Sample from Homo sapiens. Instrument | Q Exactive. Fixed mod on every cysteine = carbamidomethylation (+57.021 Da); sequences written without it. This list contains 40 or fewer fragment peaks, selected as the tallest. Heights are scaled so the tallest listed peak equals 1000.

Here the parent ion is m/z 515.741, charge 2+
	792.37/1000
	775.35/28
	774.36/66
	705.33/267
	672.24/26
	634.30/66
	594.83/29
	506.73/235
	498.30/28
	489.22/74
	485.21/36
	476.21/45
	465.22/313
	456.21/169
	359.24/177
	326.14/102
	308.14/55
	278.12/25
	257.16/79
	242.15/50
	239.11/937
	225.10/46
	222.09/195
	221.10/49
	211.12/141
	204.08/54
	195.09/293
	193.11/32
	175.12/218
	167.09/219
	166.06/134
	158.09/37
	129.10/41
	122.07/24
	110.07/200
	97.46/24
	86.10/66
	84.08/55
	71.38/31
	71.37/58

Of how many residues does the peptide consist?
The peptide has 9 residues.

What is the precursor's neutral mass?
1029.467 Da [(m/z − 1.00728) × 2].

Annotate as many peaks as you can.
  175.12 y1
  359.24 y3
  634.30 y5
  705.33 y6
  792.37 y7
  465.22 y8^2+
  239.11 b2
  326.14 b3
  672.24 b6
  158.09 y1-NH3
  774.36 y7-H2O
  456.21 y8-H2O^2+
  221.10 b2-H2O
  308.14 b3-H2O
  211.12 a2
  506.73 parent-H2O^2+
  225.10 int(HS)
  86.10 imm. L/I
  110.07 imm. H
  775.35 y7-H2O iso1

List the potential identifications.
THSACDALR
Match probability: 99%

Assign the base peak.
Ion: y7. m/z: 792.37. Corresponds to the last 7 residues (SACDALR), charge 1+.

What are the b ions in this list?
b2, b3 and b6.